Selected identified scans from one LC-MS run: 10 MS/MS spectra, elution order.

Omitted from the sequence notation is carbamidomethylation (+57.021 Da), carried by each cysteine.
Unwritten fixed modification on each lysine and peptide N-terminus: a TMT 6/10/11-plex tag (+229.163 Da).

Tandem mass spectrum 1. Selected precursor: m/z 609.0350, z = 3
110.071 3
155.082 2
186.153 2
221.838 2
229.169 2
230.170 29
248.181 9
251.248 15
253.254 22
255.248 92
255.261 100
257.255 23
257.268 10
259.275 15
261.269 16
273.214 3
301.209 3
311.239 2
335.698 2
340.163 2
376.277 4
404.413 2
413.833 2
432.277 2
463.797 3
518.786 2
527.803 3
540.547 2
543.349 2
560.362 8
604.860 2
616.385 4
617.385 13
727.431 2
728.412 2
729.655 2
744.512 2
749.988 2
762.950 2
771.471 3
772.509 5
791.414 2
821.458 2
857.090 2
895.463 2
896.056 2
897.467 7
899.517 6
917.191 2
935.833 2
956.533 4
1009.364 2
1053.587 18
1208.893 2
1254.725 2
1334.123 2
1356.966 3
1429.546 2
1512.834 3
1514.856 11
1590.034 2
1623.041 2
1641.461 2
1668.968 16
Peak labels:
- intact tag, 230.170
- a1+, 273.214
- b1+, 301.209
- y1+, 376.277
- b6++, 463.797
- y9-NH3++, 518.786
- y3+, 560.362
- b9++, 604.860
- y4+, 617.385
- y5-H2O+, 727.431
- y5-NH3+, 728.412
- a4+, 744.512
- y12++, 762.950
- b4+, 772.509
- y7+, 899.517
- y8+, 956.533
- y9+, 1053.587
Top hit: AGGKPGPGQGPSK (0.90)

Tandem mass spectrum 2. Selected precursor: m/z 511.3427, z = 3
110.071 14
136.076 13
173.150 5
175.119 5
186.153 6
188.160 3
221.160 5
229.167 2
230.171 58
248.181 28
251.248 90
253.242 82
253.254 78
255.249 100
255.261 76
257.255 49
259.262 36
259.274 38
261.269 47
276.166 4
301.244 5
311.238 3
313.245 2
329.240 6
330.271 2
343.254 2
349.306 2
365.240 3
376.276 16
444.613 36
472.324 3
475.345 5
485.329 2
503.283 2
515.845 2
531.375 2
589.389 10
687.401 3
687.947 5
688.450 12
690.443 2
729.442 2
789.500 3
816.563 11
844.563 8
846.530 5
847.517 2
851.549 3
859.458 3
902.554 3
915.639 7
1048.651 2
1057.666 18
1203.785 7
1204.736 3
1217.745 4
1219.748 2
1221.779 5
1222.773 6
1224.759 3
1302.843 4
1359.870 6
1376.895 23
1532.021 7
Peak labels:
- intact tag, 230.171
- a1+, 301.244
- b1+, 329.240
- y1+, 376.276
- b5++, 472.324
- y2+, 475.345
- y3+, 589.389
- y4+, 688.450
- y5+, 789.500
- b4+, 844.563
- y6+, 846.530
- b6+, 1057.666
- y7+, 1203.785
- precursor+, 1532.021
Top hit: VKGTVNVK (0.90)

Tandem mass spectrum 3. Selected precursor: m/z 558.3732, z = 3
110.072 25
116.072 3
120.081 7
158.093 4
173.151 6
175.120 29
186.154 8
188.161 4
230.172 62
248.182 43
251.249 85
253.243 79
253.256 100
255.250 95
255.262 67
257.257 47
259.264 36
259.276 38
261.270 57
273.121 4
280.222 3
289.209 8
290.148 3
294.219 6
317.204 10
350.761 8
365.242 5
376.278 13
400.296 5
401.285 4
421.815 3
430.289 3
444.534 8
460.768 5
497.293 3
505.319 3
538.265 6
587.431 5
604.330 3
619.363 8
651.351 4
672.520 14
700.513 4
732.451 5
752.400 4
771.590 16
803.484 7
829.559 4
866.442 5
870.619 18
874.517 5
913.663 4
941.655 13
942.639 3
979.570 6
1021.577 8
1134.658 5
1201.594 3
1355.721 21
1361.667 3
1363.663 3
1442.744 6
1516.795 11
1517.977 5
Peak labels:
- intact tag, 230.172
- b1++, 294.219
- b2++, 350.761
- y1+, 376.278
- b3++, 400.296
- y2+, 505.319
- b1+, 587.431
- y3+, 619.363
- a2+, 672.520
- b2+, 700.513
- y4+, 732.451
- a3+, 771.590
- y5+, 803.484
- b4+, 870.619
- y6+, 874.517
- a5+, 913.663
- b5+, 941.655
Top hit: KLVAALNEK (0.90)

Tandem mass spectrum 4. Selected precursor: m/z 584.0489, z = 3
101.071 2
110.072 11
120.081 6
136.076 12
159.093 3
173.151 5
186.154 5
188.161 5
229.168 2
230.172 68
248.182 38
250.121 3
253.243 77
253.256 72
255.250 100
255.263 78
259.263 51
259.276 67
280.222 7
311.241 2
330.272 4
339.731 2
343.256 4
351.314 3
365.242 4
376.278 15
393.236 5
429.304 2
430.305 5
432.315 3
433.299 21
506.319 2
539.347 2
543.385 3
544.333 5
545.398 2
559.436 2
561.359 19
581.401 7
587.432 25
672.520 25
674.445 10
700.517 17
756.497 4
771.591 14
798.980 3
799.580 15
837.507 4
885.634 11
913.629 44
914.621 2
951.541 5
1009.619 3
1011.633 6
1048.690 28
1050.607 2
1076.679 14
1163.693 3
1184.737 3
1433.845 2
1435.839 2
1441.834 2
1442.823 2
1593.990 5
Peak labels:
- imm(Q), 101.071
- imm(Y), 136.076
- intact tag, 230.172
- y1+, 376.278
- y2+, 433.299
- y3-NH3+, 544.333
- a1+, 559.436
- y3+, 561.359
- b1+, 587.432
- a2+, 672.520
- y4+, 674.445
- b2+, 700.517
- a3+, 771.591
- b3+, 799.580
- y5+, 837.507
- a4+, 885.634
- b4+, 913.629
- y6+, 951.541
- y8+, 1163.693
Top hit: KIVNYLQGK (0.99)

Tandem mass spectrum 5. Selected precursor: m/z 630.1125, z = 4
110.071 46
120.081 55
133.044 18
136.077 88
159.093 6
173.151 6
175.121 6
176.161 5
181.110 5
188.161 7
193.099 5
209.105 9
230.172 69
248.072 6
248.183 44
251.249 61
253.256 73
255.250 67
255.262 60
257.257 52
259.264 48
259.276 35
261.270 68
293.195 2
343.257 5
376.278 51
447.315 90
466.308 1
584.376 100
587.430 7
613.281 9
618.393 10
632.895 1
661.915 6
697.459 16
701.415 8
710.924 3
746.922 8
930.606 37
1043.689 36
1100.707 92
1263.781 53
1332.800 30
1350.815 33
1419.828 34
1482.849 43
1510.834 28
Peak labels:
- imm(H), 110.071
- imm(F), 120.081
- imm(C(cam)), 133.044
- imm(Y), 136.077
- int HA-CO, 181.110
- int HA, 209.105
- intact tag, 230.172
- int SC, 248.072
- y1+, 376.278
- y2+, 447.315
- y3+, 584.376
- b1+, 587.430
- y4+, 697.459
- b9-H2O++, 746.922
- b4+, 930.606
- b5+, 1043.689
- b6+, 1100.707
- b7+, 1263.781
- b8-H2O+, 1332.800
- b8+, 1350.815
- a9+, 1482.849
- b9+, 1510.834
Top hit: KITELGYSCFYIHAK (0.99)

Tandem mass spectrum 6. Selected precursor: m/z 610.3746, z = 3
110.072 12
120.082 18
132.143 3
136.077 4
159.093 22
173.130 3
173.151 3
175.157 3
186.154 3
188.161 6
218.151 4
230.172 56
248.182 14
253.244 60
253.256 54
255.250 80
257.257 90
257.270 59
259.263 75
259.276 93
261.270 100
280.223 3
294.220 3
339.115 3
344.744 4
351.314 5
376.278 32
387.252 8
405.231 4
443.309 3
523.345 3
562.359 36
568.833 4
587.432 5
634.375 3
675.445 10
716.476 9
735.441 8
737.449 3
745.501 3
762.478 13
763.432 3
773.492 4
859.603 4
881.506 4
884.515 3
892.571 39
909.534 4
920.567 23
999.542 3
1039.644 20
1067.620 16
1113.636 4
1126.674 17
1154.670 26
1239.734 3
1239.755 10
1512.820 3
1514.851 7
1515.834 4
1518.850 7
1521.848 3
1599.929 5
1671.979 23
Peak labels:
- imm(F), 120.082
- imm(W), 159.093
- intact tag, 230.172
- b1++, 294.220
- y1+, 376.278
- b3++, 387.252
- y2+, 562.359
- b6-H2O++, 568.833
- b1+, 587.432
- b7++, 634.375
- y3+, 675.445
- b2+, 716.476
- a3+, 745.501
- y4+, 762.478
- b3+, 773.492
- a4+, 892.571
- b4+, 920.567
- y7+, 1113.636
- a6+, 1126.674
- b6+, 1154.670
Top hit: KEGFFSLWK (0.99)

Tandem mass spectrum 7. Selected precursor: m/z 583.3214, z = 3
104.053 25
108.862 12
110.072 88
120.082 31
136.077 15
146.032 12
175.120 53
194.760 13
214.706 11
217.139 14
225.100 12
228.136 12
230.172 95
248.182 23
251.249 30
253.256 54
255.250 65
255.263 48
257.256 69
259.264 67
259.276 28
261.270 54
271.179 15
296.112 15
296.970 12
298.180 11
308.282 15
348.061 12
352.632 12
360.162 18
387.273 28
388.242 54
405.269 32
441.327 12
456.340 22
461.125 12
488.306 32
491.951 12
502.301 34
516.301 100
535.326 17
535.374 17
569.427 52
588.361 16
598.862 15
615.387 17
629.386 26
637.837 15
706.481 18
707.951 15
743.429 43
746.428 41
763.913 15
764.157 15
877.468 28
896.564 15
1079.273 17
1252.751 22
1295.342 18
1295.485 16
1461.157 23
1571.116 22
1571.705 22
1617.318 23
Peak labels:
- imm(M), 104.053
- y1+, 175.120
- intact tag, 230.172
- y2-NH3+, 271.179
- int MID, 360.162
- y3+, 387.273
- b2+, 388.242
- a3+, 488.306
- y4+, 502.301
- b3+, 516.301
- y5+, 615.387
- b4+, 629.386
- b5+, 743.429
- y6+, 746.428
- y7+, 877.468
Top hit: GTQLNQMMIDVLR (0.99)

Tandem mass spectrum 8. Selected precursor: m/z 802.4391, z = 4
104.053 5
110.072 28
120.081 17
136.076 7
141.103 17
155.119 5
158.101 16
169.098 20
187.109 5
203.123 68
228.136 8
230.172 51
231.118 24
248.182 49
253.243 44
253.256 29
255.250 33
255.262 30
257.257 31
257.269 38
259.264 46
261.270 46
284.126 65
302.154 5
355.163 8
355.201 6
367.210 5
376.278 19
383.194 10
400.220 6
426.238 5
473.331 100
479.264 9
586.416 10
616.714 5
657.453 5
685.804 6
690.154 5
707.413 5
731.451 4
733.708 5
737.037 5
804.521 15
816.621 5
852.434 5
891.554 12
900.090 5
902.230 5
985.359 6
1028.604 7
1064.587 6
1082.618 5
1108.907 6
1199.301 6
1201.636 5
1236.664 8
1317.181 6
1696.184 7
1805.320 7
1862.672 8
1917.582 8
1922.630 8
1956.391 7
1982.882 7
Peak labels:
- imm(M), 104.053
- imm(H), 110.072
- imm(F), 120.081
- intact tag, 230.172
- int PAD, 284.126
- int APAD, 355.163
- y1+, 376.278
- int PADV, 383.194
- y2+, 473.331
- y3+, 586.416
- y4+, 657.453
- y5+, 804.521
- y6+, 891.554
Top hit: MVAPADVQMTAFVSSSDVLHSFALPK (0.90)

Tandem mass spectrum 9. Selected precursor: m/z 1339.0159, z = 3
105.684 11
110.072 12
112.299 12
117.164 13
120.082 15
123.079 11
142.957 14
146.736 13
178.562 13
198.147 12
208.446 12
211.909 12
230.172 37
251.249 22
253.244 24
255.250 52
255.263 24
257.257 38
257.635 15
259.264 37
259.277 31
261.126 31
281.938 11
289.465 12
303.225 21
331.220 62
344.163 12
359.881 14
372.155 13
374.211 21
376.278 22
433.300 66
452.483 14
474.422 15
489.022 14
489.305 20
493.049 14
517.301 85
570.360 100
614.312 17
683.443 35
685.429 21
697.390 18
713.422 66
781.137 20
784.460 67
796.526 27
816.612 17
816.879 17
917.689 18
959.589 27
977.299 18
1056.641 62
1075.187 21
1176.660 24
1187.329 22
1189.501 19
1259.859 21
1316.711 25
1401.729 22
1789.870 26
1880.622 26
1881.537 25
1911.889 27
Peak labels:
- imm(H), 110.072
- imm(F), 120.082
- intact tag, 230.172
- int PY, 261.126
- a1+, 303.225
- b1+, 331.220
- int PYL, 374.211
- y1+, 376.278
- y2+, 433.300
- a2+, 489.305
- b2+, 517.301
- y3+, 570.360
- y4+, 683.443
- a4+, 685.429
- b4+, 713.422
- b5+, 784.460
- y5+, 796.526
- y6+, 959.589
- y7+, 1056.641
Top hit: TWPVALGTGFGLGMGYSNCQNDFQQPYLLHGK (0.90)

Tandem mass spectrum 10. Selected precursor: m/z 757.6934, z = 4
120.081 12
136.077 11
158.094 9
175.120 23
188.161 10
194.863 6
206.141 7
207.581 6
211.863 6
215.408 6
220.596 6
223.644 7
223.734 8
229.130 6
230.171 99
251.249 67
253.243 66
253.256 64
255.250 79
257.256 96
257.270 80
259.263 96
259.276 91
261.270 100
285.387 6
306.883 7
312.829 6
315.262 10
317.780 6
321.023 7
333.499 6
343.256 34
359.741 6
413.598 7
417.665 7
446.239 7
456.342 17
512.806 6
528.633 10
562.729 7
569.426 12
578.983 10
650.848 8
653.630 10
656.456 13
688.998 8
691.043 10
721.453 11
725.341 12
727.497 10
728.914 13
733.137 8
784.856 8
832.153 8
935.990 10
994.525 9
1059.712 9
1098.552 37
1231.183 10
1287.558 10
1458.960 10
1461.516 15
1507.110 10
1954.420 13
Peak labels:
- imm(F), 120.081
- imm(Y), 136.077
- y1-NH3+, 158.094
- y1+, 175.120
- y2-NH3+, 229.130
- intact tag, 230.171
- a1+, 315.262
- b1+, 343.256
- b2+, 456.342
- b3+, 569.426
- b4+, 656.456
- b9++, 721.453
- y6+, 725.341
- b5+, 727.497
- y9+, 1098.552
Top hit: LIISAIKEDMKPYINFMSAR (0.90)

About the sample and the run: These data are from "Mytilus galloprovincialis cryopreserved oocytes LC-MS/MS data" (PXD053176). The sample is from Mytilus galloprovincialis. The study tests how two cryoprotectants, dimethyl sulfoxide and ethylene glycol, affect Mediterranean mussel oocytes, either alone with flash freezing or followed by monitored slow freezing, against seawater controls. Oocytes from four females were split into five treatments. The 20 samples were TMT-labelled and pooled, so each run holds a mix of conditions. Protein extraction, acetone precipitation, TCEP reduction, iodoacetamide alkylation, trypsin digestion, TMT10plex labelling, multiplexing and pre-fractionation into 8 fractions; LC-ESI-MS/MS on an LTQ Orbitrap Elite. Experimental condition: material: oocytes; multiplexed conditions: seawater control, DMSO 1.5 M, ethylene glycol 1.5 M, each cryoprotectant with flash freezing or monitored slow freezing; fraction: 8. Protease for the digest: trypsin. Instrument used: LTQ Orbitrap Elite.